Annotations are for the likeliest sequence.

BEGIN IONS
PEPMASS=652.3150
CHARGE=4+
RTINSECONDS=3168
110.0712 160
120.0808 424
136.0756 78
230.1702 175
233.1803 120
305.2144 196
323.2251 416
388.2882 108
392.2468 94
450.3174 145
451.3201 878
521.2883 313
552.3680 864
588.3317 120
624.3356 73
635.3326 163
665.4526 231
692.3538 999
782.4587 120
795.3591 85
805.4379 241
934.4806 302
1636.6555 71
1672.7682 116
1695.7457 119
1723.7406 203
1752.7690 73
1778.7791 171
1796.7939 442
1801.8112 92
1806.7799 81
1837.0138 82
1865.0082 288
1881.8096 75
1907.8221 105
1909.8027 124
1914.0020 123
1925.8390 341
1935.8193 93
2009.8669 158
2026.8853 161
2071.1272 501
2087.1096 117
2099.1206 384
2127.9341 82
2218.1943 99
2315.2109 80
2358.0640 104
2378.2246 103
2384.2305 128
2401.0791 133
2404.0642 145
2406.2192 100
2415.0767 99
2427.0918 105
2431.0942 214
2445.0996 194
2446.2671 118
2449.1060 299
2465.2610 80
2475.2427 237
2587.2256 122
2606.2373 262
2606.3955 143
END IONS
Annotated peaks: no assignments
Proposed peptide: unknown

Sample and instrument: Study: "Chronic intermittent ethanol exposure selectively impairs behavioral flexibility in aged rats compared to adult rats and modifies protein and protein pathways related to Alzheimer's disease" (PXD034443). Organism of origin: Rattus norvegicus. The sample: material: hippocampus; time: aged (70 weeks old at start); tmt mix: ethanol gavage and water gavage rats; fraction: 17. Digestion: trypsin. MS instrument: Q Exactive HF.